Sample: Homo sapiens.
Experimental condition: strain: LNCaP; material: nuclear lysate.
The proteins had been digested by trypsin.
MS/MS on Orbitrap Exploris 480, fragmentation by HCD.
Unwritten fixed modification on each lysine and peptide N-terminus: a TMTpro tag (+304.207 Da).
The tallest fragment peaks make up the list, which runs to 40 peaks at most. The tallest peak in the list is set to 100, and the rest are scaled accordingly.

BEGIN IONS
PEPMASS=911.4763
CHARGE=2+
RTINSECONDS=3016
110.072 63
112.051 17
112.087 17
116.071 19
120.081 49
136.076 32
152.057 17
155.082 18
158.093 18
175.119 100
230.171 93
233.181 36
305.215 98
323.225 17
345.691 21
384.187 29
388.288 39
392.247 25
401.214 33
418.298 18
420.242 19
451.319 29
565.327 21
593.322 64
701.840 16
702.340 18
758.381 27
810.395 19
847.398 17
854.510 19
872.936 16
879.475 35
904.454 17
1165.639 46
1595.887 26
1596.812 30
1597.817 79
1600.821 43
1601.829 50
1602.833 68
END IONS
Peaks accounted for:
  175.119 y1
  305.215 cleaved tag
  593.322 b3
  1165.639 y10-CH4SO
  879.475 p-CH4SO 2+
  401.214 y3
  384.187 y3-NH3
  392.247 b1
  565.327 a3
  854.510 y7
  158.093 y1-NH3
  904.454 b6-CH4SO
  112.087 Imm-R-NH3
Best match: SSNPM[+15.9949]MVLQLPER
Match confidence: 60%
Other possibilities: SSNPMM[+15.9949]VLQLPER (confidence 25%)
The site of the modification is ambiguous.
Species: Homo sapiens